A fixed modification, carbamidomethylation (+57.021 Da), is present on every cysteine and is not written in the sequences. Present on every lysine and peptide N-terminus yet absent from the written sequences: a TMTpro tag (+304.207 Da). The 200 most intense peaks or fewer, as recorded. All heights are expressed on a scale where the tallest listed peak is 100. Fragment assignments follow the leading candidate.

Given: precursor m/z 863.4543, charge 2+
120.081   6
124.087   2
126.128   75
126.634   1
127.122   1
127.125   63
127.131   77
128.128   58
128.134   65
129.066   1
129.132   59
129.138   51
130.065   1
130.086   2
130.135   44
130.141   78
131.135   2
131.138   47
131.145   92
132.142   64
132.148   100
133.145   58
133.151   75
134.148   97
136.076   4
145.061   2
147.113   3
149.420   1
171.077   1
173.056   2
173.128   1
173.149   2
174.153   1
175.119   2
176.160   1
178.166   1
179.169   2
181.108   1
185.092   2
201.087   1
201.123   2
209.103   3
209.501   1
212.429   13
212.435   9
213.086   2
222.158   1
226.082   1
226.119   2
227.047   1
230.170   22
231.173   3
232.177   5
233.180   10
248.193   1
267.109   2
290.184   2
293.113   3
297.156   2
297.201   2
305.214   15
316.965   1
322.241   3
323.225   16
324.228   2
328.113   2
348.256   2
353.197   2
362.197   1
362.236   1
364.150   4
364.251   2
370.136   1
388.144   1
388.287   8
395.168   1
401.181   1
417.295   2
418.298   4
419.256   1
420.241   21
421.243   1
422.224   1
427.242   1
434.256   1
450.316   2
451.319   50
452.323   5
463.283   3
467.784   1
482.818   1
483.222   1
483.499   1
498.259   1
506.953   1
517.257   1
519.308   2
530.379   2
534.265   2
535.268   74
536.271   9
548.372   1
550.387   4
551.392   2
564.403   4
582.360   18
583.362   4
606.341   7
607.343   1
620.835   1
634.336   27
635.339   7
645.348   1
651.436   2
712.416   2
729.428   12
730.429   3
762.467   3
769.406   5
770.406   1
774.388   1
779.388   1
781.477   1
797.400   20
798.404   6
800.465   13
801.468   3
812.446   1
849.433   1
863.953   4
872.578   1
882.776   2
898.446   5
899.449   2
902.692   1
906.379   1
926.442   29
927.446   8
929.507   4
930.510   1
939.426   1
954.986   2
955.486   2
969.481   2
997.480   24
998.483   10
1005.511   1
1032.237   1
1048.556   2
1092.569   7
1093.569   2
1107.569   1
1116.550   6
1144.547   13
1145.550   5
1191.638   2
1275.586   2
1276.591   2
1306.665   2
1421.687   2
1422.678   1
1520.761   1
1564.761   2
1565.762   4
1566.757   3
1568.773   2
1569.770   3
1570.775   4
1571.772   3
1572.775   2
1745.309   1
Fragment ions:
* 451.319 = y1 +K
* 582.360 = y2 +M
* 729.428 = y3 +F
* 800.465 = y4 +A
* 929.507 = y5 +E
* 1092.569 = y6 +Y
* 1191.638 = y7 +V
* 1306.665 = y8 +D
* 420.241 = b1 +D
* 535.268 = b2 +D
* 634.336 = b3 +V
* 797.400 = b4 +Y
* 926.442 = b5 +E
* 997.480 = b6 +A
* 1144.547 = b7 +F
* 1275.586 = b8 +M
* 517.257 = b2-H2O
* 779.388 = b4-H2O
* 606.341 = a3
* 769.406 = a4
* 898.446 = a5
* 969.481 = a6
* 1116.550 = a7
* 201.087 = EA internal
* 293.113 = YE internal
* 364.150 = YEA internal
* 120.081 = F immonium
* 136.076 = Y immonium
* 305.214 = whole tag
* 126.128 = tag reporter
* 127.122 = tag reporter
* 127.125 = tag reporter
* 127.131 = tag reporter
* 128.128 = tag reporter
* 128.134 = tag reporter
* 129.132 = tag reporter
* 129.138 = tag reporter
* 130.135 = tag reporter
* 130.141 = tag reporter
* 131.135 = tag reporter
* 131.138 = tag reporter
* 131.145 = tag reporter
* 132.142 = tag reporter
* 132.148 = tag reporter
* 133.145 = tag reporter
* 133.151 = tag reporter
* 134.148 = tag reporter
* 421.243 = b1 isotope
* 452.323 = y1 isotope
* 536.271 = b2 isotope
* 583.362 = y2 isotope
* 607.343 = a3 isotope
* 635.339 = b3 isotope
* 730.429 = y3 isotope
* 770.406 = a4 isotope
* 798.404 = b4 isotope
* 801.468 = y4 isotope
* 899.449 = a5 isotope
* 927.446 = b5 isotope
* 930.510 = y5 isotope
* 998.483 = b6 isotope
* 1093.569 = y6 isotope
* 1145.550 = b7 isotope
* 1276.591 = b8 isotope
Match: DDVYEAFMK
Confidence: 99%
Monoisotopic mass: 1724.8941 Da
Precursor error: -0.0 ppm
Bonds covered: 8 of 8
Protein match: WW domain-binding protein 11 (Wbp11, Q5PQQ2)
Neutral mass: 1724.894 Da

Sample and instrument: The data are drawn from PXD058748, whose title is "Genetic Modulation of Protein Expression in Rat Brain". The sample material stems from Rattus norvegicus. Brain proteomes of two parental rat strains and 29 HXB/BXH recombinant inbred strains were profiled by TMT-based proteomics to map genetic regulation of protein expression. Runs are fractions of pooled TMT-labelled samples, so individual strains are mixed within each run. The proteins underwent trypsin digestion. Spectra were recorded on Orbitrap Fusion using HCD fragmentation.